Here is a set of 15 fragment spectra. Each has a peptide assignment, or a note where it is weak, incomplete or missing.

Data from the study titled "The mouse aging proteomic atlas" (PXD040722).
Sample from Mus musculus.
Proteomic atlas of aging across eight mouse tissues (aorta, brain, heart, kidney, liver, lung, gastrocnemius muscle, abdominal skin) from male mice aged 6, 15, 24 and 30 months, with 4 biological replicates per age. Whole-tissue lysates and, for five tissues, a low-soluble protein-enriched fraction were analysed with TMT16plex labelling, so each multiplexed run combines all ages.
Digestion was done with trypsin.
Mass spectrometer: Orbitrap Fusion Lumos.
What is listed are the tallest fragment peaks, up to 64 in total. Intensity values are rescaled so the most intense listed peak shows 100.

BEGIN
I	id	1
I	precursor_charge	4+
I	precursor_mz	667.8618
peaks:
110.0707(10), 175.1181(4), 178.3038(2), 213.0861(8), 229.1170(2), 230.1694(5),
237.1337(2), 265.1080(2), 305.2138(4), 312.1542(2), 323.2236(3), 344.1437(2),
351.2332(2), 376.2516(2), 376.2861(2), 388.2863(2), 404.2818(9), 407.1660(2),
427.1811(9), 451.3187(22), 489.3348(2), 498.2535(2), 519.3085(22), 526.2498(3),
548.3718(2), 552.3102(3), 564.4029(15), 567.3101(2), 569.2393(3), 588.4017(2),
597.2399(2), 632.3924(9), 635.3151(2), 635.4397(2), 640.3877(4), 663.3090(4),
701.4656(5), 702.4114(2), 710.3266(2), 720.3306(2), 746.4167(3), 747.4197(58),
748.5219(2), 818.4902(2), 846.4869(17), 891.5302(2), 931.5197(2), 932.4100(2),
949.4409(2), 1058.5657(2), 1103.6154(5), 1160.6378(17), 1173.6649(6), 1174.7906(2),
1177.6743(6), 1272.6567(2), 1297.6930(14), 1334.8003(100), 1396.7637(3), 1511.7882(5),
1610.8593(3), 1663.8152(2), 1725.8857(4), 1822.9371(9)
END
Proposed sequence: (+304.21)-VDIDVPDVDVHGPDW(+3.99)HLK(+304.21)
Confidence: good
Alternative assignments: none in contention
Matched peaks:
- 451.32: y1+
- 564.40: y2+
- 701.47: y3+
- 351.23: y3++
- 891.53: y4+
- 1103.62: y6+
- 552.31: y6++
- 1160.64: y7+
- 1297.69: y8+
- 1396.76: y9+
- 1511.79: y10+
- 1610.86: y11+
- 1725.89: y12+
- 1822.94: y13+
- 404.28: b1+
- 519.31: b2+
- 632.39: b3+
- 747.42: b4+
- 846.49: b5+
- 1058.57: b7+
- 1272.66: b9+
- 376.29: a1+
- 818.49: a5+
- 213.09: internal PD
- 229.12: internal DI
- 237.13: internal VH
- 312.15: internal DVP
- 344.14: internal DID
- 407.17: internal HGPD
- 427.18: internal DVPD
- 526.25: internal PDVDV
- 663.31: internal PDVDVH
- 110.07: imm(H)
- 305.21: whole tag

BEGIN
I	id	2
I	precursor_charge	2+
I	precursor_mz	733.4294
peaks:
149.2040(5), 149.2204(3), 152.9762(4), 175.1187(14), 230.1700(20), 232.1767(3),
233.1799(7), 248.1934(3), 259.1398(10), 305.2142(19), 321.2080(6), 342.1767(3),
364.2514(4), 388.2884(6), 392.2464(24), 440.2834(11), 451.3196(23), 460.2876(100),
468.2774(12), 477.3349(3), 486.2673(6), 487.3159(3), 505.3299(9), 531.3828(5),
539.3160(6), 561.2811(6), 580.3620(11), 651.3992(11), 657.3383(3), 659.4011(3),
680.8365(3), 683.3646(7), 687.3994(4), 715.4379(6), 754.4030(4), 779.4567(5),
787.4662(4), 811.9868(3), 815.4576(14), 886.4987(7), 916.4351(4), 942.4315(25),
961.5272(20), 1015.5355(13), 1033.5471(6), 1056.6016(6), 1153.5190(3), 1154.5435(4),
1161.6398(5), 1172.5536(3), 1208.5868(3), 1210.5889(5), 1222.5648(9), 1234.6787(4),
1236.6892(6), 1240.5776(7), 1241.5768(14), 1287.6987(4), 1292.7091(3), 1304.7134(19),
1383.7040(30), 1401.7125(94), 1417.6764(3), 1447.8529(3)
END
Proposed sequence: (+304.21)-SLE(-18.01)AQAEK(+304.21)
Confidence: good
Alternative assignments: none in contention
Matched peaks:
- 451.32: y1+
- 580.36: y2+
- 651.40: y3+
- 779.46: y4+
- 961.53: y6+
- 392.25: b1+
- 505.33: b2+
- 687.40: b4+
- 815.46: b5+
- 886.50: b6+
- 1015.54: b7+
- 1056.60: y7-H2O+
- 487.32: b2-H2O+
- 364.25: a1+
- 477.33: a2+
- 659.40: a4+
- 787.47: a5+
- 305.21: whole tag

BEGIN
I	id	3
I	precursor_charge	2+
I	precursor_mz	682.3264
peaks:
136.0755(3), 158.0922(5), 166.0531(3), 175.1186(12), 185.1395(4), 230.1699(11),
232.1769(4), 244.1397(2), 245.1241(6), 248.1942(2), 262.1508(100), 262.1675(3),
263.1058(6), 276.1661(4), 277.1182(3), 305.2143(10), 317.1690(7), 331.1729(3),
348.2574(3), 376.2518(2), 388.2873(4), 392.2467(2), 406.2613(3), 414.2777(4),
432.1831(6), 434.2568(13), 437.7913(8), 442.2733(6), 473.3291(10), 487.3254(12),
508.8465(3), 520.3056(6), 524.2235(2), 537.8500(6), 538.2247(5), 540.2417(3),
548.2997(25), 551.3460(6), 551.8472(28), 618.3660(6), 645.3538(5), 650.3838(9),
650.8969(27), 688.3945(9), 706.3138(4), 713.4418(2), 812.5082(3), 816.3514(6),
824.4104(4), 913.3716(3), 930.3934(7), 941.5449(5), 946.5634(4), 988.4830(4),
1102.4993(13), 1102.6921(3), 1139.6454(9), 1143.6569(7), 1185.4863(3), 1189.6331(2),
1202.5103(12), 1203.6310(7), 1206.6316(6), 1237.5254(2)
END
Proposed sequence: (+304.21)-ENP(+15.99)YYDSR
Confidence: fair
Alternative assignments: none in contention
Matched peaks:
- 175.12: y1+
- 262.15: y2+
- 540.24: y4+
- 816.35: y6+
- 930.39: y7+
- 434.26: b1+
- 548.30: b2+
- 824.41: b4+
- 1102.50: b6+
- 158.09: y1-NH3+
- 244.14: y2-H2O+
- 245.12: y2-NH3+
- 913.37: y7-NH3+
- 406.26: a1+
- 520.31: a2+
- 277.12: internal P(+15.99)Y
- 136.08: imm(Y)
- 305.21: whole tag

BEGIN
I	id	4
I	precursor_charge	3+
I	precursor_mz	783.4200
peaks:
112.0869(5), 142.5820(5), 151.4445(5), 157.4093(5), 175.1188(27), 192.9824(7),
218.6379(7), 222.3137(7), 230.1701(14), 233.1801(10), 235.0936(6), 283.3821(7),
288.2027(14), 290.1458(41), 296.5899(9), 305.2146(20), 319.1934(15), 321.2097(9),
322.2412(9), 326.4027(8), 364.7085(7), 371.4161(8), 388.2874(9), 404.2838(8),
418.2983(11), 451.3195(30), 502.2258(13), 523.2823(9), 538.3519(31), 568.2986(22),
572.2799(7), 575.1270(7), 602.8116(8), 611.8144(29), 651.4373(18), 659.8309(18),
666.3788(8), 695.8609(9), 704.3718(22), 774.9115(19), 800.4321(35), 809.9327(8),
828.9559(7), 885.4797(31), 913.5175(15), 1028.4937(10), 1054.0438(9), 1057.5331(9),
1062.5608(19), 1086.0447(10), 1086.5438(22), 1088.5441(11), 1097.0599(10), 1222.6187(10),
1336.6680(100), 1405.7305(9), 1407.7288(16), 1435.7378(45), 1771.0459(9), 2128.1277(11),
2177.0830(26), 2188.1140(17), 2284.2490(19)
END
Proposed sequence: [+304.2071]-RETVSEESNVLC[+45.9877]LSK[+304.2071]
Confidence: good
Alternative assignments: none in contention
Matched peaks:
- 451.32: y1+
- 538.35: y2+
- 651.44: y3+
- 800.43: y4+
- 913.52: y5+
- 568.30: b7++
- 1222.62: b8+
- 611.81: b8++
- 1336.67: b9+
- 1435.74: b10+
- 774.91: b11++
- 602.81: b8-H2O++
- 659.83: b9-H2O++
- 112.09: imm(R-NH3)
- 305.21: whole tag

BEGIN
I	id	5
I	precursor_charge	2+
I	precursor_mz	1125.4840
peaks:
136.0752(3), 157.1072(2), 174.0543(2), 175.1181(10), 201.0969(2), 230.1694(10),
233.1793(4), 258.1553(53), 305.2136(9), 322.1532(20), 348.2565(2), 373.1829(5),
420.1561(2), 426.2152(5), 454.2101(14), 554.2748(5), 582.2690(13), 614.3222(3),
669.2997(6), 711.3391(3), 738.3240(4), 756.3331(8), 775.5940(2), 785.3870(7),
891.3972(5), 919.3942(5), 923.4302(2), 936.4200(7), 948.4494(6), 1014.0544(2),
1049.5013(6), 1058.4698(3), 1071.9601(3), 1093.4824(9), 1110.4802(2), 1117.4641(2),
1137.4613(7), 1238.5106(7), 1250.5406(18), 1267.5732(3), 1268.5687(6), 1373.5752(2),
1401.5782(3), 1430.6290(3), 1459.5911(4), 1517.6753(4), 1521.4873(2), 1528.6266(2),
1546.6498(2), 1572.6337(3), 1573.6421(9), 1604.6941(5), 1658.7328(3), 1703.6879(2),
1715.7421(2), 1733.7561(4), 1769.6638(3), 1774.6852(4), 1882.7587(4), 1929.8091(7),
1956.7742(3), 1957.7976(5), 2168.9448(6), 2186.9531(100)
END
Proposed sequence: [+304.2071]-C[+45.9877]QSSYW[+31.9898]TYGNIQDM[+15.9949]R
Confidence: tentative
Alternative assignments: none in contention
Matched peaks:
- 175.12: y1+
- 322.15: y2+
- 454.21: b1+
- 582.27: b2+
- 669.30: b3+
- 756.33: b4+
- 919.39: b5+
- 1137.46: b6+
- 1238.51: b7+
- 1401.58: b8+
- 1572.63: b10+
- 157.11: y1-H2O+
- 258.16: y2-CH4SO+
- 373.18: y3-CH4SO+
- 420.16: y3-NH3+
- 614.32: y5-CH4SO+
- 785.39: y7-CH4SO+
- 948.45: y8-CH4SO+
- 1049.50: y9-CH4SO+
- 1267.57: y10-CH4SO+
- 1430.63: y11-CH4SO+
- 1604.69: y13-CH4SO+
- 738.32: b4-H2O+
- 426.22: a1+
- 554.27: a2+
- 891.40: a5+
- 1373.58: a8+
- 1093.48: prec-CH4SO++
- 136.08: imm(Y)
- 305.21: whole tag

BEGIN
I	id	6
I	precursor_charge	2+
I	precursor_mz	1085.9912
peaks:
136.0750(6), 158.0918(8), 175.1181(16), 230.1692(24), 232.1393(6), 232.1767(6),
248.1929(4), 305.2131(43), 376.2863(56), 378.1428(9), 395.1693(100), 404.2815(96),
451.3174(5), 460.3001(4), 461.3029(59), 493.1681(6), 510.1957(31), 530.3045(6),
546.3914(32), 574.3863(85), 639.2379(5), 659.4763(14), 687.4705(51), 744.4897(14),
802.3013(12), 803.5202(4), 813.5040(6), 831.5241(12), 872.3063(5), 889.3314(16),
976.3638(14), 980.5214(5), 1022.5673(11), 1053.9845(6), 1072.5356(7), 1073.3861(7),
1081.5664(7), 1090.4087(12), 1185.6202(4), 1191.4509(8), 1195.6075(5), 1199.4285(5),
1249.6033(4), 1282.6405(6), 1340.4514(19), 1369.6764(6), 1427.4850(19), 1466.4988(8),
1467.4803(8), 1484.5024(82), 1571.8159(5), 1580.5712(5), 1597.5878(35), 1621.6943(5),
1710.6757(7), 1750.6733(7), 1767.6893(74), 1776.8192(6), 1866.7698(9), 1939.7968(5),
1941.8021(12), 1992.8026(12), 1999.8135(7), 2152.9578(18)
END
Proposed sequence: [+304.2071]-VGLIGSC[+45.9877]TNSSYEDM[+31.9898]GR
Confidence: tentative
Alternative assignments: none in contention
Matched peaks:
- 175.12: y1+
- 232.14: y2+
- 395.17: y3+
- 510.20: y4+
- 639.24: y5+
- 802.30: y6+
- 889.33: y7+
- 976.36: y8+
- 1090.41: y9+
- 1191.45: y10+
- 1340.45: y11+
- 1427.49: y12+
- 1484.50: y13+
- 1597.59: y14+
- 1710.68: y15+
- 1767.69: y16+
- 404.28: b1+
- 461.30: b2+
- 574.39: b3+
- 687.47: b4+
- 744.49: b5+
- 831.52: b6+
- 980.52: b7+
- 1081.57: b8+
- 1195.61: b9+
- 1282.64: b10+
- 1369.68: b11+
- 1776.82: b14+
- 158.09: y1-NH3+
- 378.14: y3-NH3+
- 493.17: y4-NH3+
- 872.31: y7-NH3+
- 1073.39: y9-NH3+
- 1466.50: y13-H2O+
- 1467.48: y13-NH3+
- 1580.57: y14-NH3+
- 1750.67: y16-NH3+
- 376.29: a1+
- 546.39: a3+
- 659.48: a4+
- 136.08: imm(Y)
- 305.21: whole tag

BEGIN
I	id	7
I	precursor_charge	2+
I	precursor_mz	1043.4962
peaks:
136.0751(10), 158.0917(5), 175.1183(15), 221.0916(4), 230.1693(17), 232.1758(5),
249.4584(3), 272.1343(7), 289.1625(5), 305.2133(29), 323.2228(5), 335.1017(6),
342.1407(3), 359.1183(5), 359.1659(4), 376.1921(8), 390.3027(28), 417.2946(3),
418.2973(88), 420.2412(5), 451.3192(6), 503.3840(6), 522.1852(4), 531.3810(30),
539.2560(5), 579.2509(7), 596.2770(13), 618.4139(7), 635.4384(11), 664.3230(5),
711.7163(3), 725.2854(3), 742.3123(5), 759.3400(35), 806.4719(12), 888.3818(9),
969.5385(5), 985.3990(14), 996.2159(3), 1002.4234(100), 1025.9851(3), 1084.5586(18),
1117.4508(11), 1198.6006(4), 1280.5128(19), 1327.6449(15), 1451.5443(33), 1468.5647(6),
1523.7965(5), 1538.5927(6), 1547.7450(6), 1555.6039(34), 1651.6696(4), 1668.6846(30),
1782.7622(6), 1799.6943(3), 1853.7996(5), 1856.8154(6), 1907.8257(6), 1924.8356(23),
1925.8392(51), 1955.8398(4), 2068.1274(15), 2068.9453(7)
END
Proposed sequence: (+304.21)-LVAW(+31.99)YDNEYGYSNR
Confidence: good
Alternative assignments: none in contention
Matched peaks:
- 175.12: y1+
- 289.16: y2+
- 376.19: y3+
- 539.26: y4+
- 596.28: y5+
- 759.34: y6+
- 888.38: y7+
- 1002.42: y8+
- 1117.45: y9+
- 1280.51: y10+
- 1668.68: y13+
- 418.30: b1+
- 806.47: b4+
- 969.54: b5+
- 1084.56: b6+
- 1198.60: b7+
- 1327.64: b8+
- 158.09: y1-NH3+
- 272.13: y2-NH3+
- 359.17: y3-NH3+
- 579.25: y5-NH3+
- 742.31: y6-NH3+
- 985.40: y8-NH3+
- 1651.67: y13-NH3+
- 390.30: a1+
- 221.09: internal YG
- 359.12: internal DNE
- 522.19: internal YDNE
- 136.08: imm(Y)
- 305.21: whole tag

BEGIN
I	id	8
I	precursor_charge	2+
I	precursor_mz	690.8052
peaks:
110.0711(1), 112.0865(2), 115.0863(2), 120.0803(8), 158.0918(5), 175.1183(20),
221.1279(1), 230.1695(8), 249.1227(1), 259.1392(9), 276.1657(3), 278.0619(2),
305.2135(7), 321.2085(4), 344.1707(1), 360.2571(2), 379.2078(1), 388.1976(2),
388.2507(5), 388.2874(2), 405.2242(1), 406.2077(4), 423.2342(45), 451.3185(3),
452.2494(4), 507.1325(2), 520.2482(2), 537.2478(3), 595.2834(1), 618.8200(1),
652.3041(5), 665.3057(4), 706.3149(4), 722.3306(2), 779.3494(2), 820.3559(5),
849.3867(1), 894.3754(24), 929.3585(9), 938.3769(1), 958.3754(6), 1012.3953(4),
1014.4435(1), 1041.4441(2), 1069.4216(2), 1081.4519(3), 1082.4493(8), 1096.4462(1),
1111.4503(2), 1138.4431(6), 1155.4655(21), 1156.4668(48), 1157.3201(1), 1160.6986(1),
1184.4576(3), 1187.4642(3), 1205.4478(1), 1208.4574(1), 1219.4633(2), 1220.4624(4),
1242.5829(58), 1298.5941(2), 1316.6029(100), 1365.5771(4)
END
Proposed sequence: [+304.2071]-M[+15.9949]C[+45.9877]QGGDFTR
Confidence: good
Alternative assignments: none in contention
Matched peaks:
- 175.12: y1+
- 276.17: y2+
- 423.23: y3+
- 595.28: y5+
- 652.30: y6+
- 929.36: y8+
- 452.25: b1+
- 958.38: b6+
- 158.09: y1-NH3+
- 259.14: y2-NH3+
- 405.22: y3-H2O+
- 406.21: y3-NH3+
- 520.25: y4-H2O+
- 537.25: b2-CH4SO+
- 665.31: b3-CH4SO+
- 722.33: b4-CH4SO+
- 779.35: b5-CH4SO+
- 894.38: b6-CH4SO+
- 1041.44: b7-CH4SO+
- 112.09: imm(R-NH3)
- 120.08: imm(F)
- 305.21: whole tag

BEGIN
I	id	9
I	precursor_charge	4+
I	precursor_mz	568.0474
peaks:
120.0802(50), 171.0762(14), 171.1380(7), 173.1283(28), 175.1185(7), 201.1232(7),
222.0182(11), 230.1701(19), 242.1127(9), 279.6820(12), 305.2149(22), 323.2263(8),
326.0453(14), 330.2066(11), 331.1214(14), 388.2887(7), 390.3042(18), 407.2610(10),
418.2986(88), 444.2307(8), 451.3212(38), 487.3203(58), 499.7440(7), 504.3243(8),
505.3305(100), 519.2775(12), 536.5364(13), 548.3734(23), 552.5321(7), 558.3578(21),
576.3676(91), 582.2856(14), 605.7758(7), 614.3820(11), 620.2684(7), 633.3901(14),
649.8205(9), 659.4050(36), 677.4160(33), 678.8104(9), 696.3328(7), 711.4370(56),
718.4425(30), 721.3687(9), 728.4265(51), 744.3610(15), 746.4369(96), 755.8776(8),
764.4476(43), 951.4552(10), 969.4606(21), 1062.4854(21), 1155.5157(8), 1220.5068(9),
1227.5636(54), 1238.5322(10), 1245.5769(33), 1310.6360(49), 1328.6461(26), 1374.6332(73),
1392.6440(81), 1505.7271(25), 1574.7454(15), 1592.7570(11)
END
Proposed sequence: (+304.21)-ISATSIFFESM(+15.99)PYK(+304.21), carrying an aluminium ion in place of three protons (+23.958 Da) at an undetermined site
Confidence: good
Alternative assignments: none in contention
Matched peaks:
- 451.32: y1+
- 614.38: y2+
- 711.44: y3+
- 1245.58: y7+
- 1392.64: y8+
- 1505.73: y9+
- 1592.76: y10+
- 418.30: b1+
- 505.33: b2+
- 576.37: b3+
- 677.42: b4+
- 764.45: b5+
- 1227.56: y7-H2O+
- 1328.65: y8-CH4SO+
- 1374.63: y8-H2O+
- 744.36: y9-H2O++
- 1574.75: y10-H2O+
- 487.32: b2-H2O+
- 558.36: b3-H2O+
- 659.41: b4-H2O+
- 746.44: b5-H2O+
- 390.30: a1+
- 548.37: a3+
- 173.13: internal SI-CO
- 201.12: internal SI
- 120.08: imm(F)
- 305.21: whole tag

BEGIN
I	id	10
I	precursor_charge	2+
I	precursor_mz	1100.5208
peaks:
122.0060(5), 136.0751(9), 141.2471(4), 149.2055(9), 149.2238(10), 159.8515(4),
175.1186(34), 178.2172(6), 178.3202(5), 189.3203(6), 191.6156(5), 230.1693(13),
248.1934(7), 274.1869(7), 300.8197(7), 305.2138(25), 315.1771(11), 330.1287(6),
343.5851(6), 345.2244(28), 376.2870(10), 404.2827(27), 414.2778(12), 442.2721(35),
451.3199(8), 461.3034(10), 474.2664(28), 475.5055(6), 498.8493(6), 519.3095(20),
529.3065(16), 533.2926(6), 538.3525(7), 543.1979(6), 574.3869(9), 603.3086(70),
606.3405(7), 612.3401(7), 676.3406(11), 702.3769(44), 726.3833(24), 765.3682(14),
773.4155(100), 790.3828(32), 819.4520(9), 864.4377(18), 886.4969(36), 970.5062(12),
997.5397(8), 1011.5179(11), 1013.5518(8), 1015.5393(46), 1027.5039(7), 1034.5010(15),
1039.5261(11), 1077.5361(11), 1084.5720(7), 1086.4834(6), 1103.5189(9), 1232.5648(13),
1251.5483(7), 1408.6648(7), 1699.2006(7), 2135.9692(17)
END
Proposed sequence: [+304.2071]-HSM[+15.9949]NPFC[+45.9877]EIAVEEAVR isolated at M+2
Confidence: good
Alternative assignments: none in contention
Matched peaks:
- 175.12: y1+
- 274.19: y2+
- 345.22: y3+
- 474.27: y4+
- 603.31: y5+
- 702.38: y6+
- 773.42: y7+
- 886.50: y8+
- 1015.54: y9+
- 1408.66: y12+
- 442.27: b1+
- 529.31: b2+
- 676.34: b3+
- 790.38: b4+
- 1034.50: b6+
- 612.34: b3-CH4SO+
- 726.38: b4-CH4SO+
- 970.51: b6-CH4SO+
- 414.28: a1+
- 330.13: internal EEA
- 305.21: whole tag

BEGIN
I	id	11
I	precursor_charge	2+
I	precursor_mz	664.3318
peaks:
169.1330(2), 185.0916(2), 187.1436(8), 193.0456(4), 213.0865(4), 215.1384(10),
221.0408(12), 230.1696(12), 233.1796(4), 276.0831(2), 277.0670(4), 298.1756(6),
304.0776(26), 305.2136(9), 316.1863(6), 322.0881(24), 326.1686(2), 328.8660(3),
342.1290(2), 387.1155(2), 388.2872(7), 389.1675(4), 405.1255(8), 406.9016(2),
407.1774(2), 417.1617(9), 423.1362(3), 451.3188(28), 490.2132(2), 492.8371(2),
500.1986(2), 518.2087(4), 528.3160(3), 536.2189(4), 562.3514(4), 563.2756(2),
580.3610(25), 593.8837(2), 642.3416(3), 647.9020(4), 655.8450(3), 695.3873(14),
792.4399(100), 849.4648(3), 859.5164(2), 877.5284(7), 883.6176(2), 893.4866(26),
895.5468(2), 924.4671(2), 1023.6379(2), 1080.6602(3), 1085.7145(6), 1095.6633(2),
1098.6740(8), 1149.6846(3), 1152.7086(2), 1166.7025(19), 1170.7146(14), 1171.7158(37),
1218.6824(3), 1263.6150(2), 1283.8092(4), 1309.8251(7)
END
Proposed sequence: C[+45.9877]ATITPDEK[+304.2071]
Confidence: good
Alternative assignments: none in contention
Matched peaks:
- 451.32: y1+
- 580.36: y2+
- 695.39: y3+
- 792.44: y4+
- 893.49: y5+
- 221.04: b2+
- 322.09: b3+
- 536.22: b5+
- 562.35: y2-H2O+
- 304.08: b3-H2O+
- 417.16: b4-H2O+
- 518.21: b5-H2O+
- 193.05: a2+
- 185.09: internal PD-CO
- 187.14: internal TI-CO
- 213.09: internal PD
- 215.14: internal TI
- 298.18: internal TIT-H2O
- 316.19: internal TIT
- 342.13: internal PDE
- 305.21: whole tag

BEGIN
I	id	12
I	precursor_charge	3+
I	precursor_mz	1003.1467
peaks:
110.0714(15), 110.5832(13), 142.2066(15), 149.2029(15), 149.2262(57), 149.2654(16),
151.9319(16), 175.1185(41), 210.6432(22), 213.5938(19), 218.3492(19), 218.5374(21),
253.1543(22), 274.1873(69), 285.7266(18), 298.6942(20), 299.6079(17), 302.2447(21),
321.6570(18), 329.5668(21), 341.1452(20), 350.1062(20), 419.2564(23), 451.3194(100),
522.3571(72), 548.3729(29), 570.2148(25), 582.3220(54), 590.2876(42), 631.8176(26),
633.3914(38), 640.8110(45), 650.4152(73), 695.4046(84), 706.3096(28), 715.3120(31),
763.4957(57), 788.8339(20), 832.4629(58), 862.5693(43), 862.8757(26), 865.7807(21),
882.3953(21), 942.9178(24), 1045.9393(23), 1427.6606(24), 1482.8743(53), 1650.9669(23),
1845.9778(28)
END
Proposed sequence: [+304.2071]-NYLHEW[+31.9898]TC[+45.9877]M[+15.9949]PDQNDVIQAK[+304.2071]
Confidence: tentative
Alternative assignments: none in contention
Matched peaks:
- 451.32: y1+
- 522.36: y2+
- 650.42: y3+
- 763.50: y4+
- 862.57: y5+
- 419.26: b1+
- 582.32: b2+
- 695.40: b3+
- 832.46: b4+
- 590.29: b6++
- 640.81: b7++
- 715.31: b8++
- 788.83: b9++
- 633.39: y3-NH3+
- 706.31: b8-H2O++
- 341.15: internal PDQ
- 570.21: internal PDQND
- 110.07: imm(H)

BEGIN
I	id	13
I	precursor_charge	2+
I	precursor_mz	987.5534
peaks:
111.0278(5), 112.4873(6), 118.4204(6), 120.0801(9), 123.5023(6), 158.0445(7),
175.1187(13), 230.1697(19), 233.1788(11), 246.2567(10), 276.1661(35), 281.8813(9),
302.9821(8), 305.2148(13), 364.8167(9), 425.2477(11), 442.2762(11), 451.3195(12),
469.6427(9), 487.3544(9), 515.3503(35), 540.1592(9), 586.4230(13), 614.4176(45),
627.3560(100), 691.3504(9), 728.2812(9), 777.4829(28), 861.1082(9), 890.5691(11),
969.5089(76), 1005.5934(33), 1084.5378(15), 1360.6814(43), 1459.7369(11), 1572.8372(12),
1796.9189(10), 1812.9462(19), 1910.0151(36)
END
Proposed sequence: (+304.21)-PLVYLDVGADGQPLGR
Confidence: firm
Alternative assignments: none in contention
Matched peaks:
- 175.12: y1+
- 442.28: y4+
- 627.36: y6+
- 969.51: y10+
- 1084.54: y11+
- 1360.68: y13+
- 1572.84: y15+
- 515.35: b2+
- 614.42: b3+
- 777.48: b4+
- 890.57: b5+
- 1005.59: b6+
- 425.25: y4-NH3+
- 487.35: a2+
- 586.42: a3+
- 305.21: whole tag

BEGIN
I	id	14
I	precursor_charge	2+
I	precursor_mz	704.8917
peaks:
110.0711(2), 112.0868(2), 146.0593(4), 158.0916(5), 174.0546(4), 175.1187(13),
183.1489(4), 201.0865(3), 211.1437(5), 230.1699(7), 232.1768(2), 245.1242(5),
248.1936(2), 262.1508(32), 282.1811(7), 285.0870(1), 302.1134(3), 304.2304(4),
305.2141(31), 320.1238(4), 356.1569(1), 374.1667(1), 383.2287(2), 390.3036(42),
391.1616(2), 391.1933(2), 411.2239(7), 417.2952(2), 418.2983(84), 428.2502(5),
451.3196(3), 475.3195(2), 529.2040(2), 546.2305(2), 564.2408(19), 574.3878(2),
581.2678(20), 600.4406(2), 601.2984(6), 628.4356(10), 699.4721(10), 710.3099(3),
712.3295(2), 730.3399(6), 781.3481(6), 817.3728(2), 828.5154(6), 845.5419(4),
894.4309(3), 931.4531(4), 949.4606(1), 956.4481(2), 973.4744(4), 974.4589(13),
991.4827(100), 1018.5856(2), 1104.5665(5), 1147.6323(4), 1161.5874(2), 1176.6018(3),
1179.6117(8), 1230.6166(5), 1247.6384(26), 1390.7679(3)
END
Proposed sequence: (+304.21)-IPLAEW(+3.99)ESR
Confidence: good
Alternative assignments: none in contention
Matched peaks:
- 175.12: y1+
- 262.15: y2+
- 391.19: y3+
- 581.27: y4+
- 710.31: y5+
- 781.35: y6+
- 894.43: y7+
- 991.48: y8+
- 418.30: b1+
- 628.44: b3+
- 699.47: b4+
- 828.52: b5+
- 1018.59: b6+
- 1147.63: b7+
- 158.09: y1-NH3+
- 245.12: y2-NH3+
- 374.17: y3-NH3+
- 564.24: y4-NH3+
- 973.47: y8-H2O+
- 974.46: y8-NH3+
- 390.30: a1+
- 600.44: a3+
- 183.15: internal PL-CO
- 201.09: internal AE
- 211.14: internal PL
- 282.18: internal PLA
- 302.11: internal EW(+3.99)-H2O
- 320.12: internal EW(+3.99)
- 391.16: internal AEW(+3.99)
- 411.22: internal PLAE
- 601.30: internal PLAEW(+3.99)
- 730.34: internal PLAEW(+3.99)E
- 112.09: imm(R-NH3)
- 305.21: whole tag

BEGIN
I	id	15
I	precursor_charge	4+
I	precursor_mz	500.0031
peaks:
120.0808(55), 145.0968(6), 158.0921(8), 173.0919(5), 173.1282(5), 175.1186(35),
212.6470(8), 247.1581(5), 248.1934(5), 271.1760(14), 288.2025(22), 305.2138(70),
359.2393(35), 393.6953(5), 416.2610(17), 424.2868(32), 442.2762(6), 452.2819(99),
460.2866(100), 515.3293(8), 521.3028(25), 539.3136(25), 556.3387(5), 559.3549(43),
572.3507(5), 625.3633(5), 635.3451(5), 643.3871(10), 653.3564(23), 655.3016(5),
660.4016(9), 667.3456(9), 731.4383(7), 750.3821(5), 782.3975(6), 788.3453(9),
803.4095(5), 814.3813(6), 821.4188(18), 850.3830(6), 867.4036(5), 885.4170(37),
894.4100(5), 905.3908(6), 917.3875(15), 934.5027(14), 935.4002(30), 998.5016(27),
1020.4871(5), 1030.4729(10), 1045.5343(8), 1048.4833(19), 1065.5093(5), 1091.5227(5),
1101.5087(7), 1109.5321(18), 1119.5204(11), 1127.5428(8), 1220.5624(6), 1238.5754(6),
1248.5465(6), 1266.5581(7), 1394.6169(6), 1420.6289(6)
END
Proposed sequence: (+304.21)-FSNEEIAM(+15.99)ATVTALR + an aluminium ion in place of three protons (+23.958 Da) (site open)
Confidence: good
Alternative assignments: none in contention
Matched peaks:
- 175.12: y1+
- 288.20: y2+
- 359.24: y3+
- 460.29: y4+
- 559.35: y5+
- 660.40: y6+
- 731.44: y7+
- 452.28: b1+
- 539.31: b2+
- 653.36: b3+
- 782.40: b4+
- 935.40: b5+
- 1048.48: b6+
- 1119.52: b7+
- 1266.56: b8+
- 158.09: y1-NH3+
- 271.18: y2-NH3+
- 442.28: y4-H2O+
- 521.30: b2-H2O+
- 635.35: b3-H2O+
- 917.39: b5-H2O+
- 1030.47: b6-H2O+
- 1101.51: b7-H2O+
- 1248.55: b8-H2O+
- 1420.63: b10-H2O+
- 424.29: a1+
- 625.36: a3+
- 1020.49: a6+
- 1091.52: a7+
- 145.10: internal AT-CO
- 173.09: internal AT
- 120.08: imm(F)
- 305.21: whole tag